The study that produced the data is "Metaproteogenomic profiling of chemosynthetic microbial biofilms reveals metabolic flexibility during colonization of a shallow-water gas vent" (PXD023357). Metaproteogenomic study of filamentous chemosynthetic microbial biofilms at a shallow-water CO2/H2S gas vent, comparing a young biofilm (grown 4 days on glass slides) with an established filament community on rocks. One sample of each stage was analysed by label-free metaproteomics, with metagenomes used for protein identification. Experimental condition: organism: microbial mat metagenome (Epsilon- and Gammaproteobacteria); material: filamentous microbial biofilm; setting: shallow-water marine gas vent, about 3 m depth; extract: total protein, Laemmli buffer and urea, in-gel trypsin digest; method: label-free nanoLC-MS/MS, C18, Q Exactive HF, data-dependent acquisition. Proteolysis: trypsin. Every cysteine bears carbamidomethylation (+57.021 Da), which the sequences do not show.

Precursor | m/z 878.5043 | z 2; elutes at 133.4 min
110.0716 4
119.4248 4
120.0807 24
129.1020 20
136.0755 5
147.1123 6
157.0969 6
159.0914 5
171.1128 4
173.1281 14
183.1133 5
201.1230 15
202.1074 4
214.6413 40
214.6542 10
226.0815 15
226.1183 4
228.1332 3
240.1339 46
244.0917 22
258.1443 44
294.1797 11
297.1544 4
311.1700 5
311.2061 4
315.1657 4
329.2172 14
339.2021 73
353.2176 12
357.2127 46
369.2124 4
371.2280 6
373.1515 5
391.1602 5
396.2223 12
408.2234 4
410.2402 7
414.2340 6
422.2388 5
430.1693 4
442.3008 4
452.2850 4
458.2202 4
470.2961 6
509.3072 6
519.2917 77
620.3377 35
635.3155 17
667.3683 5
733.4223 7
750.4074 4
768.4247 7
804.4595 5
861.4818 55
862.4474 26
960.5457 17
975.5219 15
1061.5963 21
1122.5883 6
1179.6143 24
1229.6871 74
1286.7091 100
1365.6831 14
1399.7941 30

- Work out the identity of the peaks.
  147.1123 [y1 +K], 294.1797 [y2 +F], 422.2388 [y4 +GA], 519.2917 [y5 +P], 620.3377 [y6 +T], 733.4223 [y7 +I], 804.4595 [y8 +A], 861.4818 [y9 +G], 960.5457 [y10 +V], 1061.5963 [y11 +T], 1229.6871 [y13 +PA], 1286.7091 [y14 +G], 1399.7941 [y15 +I], 157.0969 [b2 +GV], 258.1443 [b3 +T], 357.2127 [b4 +V], 470.2961 [b5 +I], 240.1339 [b3-H2O], 339.2021 [b4-H2O], 452.2850 [b5-H2O], 509.3072 [b6-H2O], 129.1020 [a2], 329.2172 [a4], 442.3008 [a5], 171.1128 [int. IG], 173.1281 [int. VT-CO], 183.1133 [int. VT-H2O], 201.1230 [int. VT], 226.1183 [int. GPA], 228.1332 [int. VGA], 369.2124 [int. PATV], 371.2280 [int. TVIG], 120.0807 [F immonium]

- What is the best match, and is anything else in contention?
  GVTVIGPATVGAITPGAFK
Confidence: 0.99
Not ruled out: none found

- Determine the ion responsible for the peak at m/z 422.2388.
  mz=422.2388; ion=y4; description=the last 4 residues (GAFK), charge 1+

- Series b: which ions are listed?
  b2, b3, b4 and b5.

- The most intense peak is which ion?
  The ion y14 gives the peak at m/z 1286.7091; it corresponds to the last 14 residues (GPATVGAITPGAFK), charge 1+.